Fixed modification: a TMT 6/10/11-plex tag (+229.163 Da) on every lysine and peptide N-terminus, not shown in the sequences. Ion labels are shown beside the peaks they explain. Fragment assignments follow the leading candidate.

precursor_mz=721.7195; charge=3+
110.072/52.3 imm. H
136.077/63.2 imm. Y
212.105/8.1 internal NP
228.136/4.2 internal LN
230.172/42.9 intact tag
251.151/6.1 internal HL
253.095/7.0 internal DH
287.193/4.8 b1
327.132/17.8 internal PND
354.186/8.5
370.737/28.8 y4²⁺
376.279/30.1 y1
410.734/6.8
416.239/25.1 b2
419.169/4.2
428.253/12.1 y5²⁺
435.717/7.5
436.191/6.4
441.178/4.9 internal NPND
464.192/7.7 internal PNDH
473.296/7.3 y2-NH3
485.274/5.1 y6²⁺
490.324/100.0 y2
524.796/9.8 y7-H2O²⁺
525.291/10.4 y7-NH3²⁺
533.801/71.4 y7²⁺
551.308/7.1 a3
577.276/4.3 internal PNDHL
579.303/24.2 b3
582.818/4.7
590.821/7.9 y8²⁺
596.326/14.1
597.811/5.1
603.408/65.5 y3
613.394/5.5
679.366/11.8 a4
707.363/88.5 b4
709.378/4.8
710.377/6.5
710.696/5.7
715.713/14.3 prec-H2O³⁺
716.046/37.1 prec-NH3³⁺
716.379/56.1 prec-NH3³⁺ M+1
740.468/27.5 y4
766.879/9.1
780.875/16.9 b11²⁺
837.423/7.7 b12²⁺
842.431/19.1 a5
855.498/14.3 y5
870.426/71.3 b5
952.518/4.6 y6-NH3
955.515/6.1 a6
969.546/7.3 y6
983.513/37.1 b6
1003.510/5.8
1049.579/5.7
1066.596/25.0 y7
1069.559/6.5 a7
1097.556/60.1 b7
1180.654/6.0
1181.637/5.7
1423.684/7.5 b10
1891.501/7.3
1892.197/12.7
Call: GEYQYLNPNDHLNK - 99%
Elemental formula: C91[13C]8H149N23[15N]2O29; Monoisotopic mass: 2162.1162 Da; Error: +9.4 ppm; Intensity explained: 90%; Backbone bonds with an ion: 13 of 13

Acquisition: Digestion of the proteins employed trypsin. Peptides were fragmented with HCD.